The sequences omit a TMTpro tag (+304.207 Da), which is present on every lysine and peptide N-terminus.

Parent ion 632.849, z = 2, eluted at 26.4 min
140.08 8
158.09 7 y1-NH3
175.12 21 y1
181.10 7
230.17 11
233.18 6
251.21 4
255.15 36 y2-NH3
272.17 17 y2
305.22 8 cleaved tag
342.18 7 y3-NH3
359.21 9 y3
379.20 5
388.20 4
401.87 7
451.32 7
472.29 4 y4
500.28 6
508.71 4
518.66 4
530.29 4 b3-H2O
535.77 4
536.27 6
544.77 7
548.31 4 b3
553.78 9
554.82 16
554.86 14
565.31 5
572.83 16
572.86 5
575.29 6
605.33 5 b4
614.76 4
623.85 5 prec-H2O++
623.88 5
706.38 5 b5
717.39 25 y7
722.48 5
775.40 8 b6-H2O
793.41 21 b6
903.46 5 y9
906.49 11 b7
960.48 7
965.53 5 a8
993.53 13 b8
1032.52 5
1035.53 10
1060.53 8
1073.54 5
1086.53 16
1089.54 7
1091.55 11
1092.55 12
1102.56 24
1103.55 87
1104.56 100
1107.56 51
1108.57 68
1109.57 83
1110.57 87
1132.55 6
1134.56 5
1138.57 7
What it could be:
* GGEGTSLSPR, probability 99%
Modified residues: only the fixed ones; Elemental formula: C46[13C]7H90N14[15N]2O19; Explained intensity: 22%; Organism: Mus musculus; Measured neutral mass: 1263.683 Da

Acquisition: Sample organism: Mus musculus. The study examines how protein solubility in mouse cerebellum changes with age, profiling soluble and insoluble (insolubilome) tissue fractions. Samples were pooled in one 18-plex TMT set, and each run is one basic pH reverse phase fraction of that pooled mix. Experimental condition: run type: fraction series; material: cerebellum; fraction: 42. Proteins were proteolysed with trypsin. The instrument was Orbitrap Exploris 480, and the fragmentation method was HCD.